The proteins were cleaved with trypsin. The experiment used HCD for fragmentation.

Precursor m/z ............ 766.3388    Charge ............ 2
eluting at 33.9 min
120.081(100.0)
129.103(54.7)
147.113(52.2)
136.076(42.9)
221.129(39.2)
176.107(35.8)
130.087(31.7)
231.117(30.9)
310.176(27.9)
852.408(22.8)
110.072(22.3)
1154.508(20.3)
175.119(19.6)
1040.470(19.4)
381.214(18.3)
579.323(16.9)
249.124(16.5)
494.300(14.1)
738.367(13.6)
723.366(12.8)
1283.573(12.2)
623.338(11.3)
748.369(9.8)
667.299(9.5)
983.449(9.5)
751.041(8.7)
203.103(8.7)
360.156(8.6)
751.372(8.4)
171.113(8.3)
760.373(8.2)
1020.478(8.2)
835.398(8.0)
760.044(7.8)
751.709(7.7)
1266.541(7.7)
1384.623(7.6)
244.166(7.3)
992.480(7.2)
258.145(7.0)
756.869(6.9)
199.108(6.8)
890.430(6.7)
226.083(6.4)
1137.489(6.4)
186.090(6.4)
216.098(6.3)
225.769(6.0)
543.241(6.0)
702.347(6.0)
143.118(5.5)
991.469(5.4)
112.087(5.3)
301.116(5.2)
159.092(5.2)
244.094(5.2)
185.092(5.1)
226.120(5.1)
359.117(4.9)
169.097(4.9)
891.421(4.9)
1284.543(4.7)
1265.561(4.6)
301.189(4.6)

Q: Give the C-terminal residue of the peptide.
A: Lysine [K].

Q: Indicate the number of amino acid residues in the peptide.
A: Length: 13 residues.

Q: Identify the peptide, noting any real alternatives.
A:
* FTENGMNDELAYK (confidence 0.99)

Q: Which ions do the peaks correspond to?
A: imm(F) (120.08), y1-H2O (129.10), y1-NH3 (130.09), imm(Y) (136.08), y1 (147.11), int EN-CO (216.10), a2 (221.13), int EN-H2O (226.08), b2-H2O (231.12), int EN (244.09), b2 (249.12), int ENG (301.12), y2 (310.18), b3-H2O (360.16), y3 (381.21), y4 (494.30), y5 (623.34), y6 (738.37), y7-NH3 (835.40), y7 (852.41), y8 (983.45), y9 (1040.47), y10-NH3 (1137.49), y10 (1154.51), y11-H2O (1265.56), y11-NH3 (1266.54), y11 (1283.57), y12 (1384.62)

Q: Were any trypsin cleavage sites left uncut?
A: No missed cleavages.

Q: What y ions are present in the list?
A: y1, y2, y3, y4, y5, y6, y7, y8, y9, y10, y11 and y12.

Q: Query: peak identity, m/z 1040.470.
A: Ion: y9. m/z: 1040.470. Corresponds to the last 9 residues (GMNDELAYK), charge 1+.